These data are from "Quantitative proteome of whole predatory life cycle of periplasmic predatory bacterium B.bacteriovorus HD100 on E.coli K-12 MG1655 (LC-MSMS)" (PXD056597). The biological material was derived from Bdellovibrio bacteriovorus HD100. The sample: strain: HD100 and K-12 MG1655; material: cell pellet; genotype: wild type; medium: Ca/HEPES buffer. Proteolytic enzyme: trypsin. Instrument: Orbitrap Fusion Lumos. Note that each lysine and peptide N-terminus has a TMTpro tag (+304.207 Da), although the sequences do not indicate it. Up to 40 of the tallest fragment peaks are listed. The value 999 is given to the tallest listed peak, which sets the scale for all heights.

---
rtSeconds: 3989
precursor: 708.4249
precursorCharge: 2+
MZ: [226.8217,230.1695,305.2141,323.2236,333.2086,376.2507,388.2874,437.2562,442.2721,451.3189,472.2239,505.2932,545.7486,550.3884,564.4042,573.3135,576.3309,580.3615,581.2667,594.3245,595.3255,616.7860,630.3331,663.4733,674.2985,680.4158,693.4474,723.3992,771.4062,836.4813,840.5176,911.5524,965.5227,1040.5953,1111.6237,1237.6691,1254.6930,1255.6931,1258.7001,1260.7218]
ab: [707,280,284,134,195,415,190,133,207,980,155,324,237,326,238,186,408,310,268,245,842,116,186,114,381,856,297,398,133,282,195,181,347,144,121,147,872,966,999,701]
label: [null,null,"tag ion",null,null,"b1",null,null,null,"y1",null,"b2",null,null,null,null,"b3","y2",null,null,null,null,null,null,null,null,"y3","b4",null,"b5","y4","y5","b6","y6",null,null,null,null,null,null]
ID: AEAFLEK (0.99)
Mods: only the fixed ones | Calculated monoisotopic mass: 1414.8317 Da | Explained intensity: 31% | Cleavages seen: 6 of 6 | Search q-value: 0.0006 | Taxon: Bdellovibrio bacteriovorus | Precursor neutral mass: 1414.835 Da | Order taken from the database: none